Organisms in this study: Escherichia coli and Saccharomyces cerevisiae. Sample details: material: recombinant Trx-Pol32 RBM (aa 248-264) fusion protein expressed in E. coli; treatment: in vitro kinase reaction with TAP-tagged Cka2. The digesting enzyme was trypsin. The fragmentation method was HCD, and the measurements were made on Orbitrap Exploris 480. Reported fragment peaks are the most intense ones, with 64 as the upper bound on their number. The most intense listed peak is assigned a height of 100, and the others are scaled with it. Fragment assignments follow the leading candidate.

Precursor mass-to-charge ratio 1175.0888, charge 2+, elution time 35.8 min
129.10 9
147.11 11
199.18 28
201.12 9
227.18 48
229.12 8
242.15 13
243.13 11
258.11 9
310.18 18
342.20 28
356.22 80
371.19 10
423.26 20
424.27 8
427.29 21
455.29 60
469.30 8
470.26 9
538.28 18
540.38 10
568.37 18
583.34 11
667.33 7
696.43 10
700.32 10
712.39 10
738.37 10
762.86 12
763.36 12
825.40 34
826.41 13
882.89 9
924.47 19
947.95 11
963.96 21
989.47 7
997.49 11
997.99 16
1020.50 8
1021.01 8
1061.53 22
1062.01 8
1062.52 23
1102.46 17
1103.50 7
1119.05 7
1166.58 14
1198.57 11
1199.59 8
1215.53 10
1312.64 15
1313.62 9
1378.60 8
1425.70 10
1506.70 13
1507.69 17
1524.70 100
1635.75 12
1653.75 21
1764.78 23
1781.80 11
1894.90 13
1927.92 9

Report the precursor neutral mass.
From (m/z − 1.00728) × 2 we get 2348.163 Da.

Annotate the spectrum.
ion	m/z
y1	147.11
y2	310.18
y3	423.26
y4	538.28
y5	667.33
y6	738.37
y7	825.40
y8	924.47
y9	1061.53
y10	1198.57
y11	1312.64
y13	1524.70
y13^2	762.86
y14	1653.75
y15	1781.80
y16	1894.90
y16^2	947.95
y17^2	997.49
y18^2	1062.01
b2	227.18
b3	356.22
b4	455.29
b5	568.37
b6	696.43
b12	1425.70
b17^2	963.96
b18^2	1020.50
y1-H2O	129.10
y13-H2O	1506.70
y13-NH3	1507.69
y14-H2O	1635.75
y15-NH3	1764.78
y15-NH3^2	882.89
a2	199.18
a4	427.29
a5	540.38
precursor-NH3^2	1166.58
int(EV-CO)	201.12
int(EV)	229.12
int(LQ)	242.15
int(LE)	243.13
int(QE)	258.11
int(LEV)	342.20
int(LQE)	371.19
int(EVLQ)	470.26
int(PDNHHV)	700.32
y13^2+i	763.36
y17^2+i	997.99

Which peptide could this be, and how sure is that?
1) ILEVLQEPDNHHVSAEDLYK (confident)

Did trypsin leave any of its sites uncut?
There are none.

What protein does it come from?
Ferric uptake regulation protein (fur, P0A9B1, Escherichia coli), residues 22 to 41.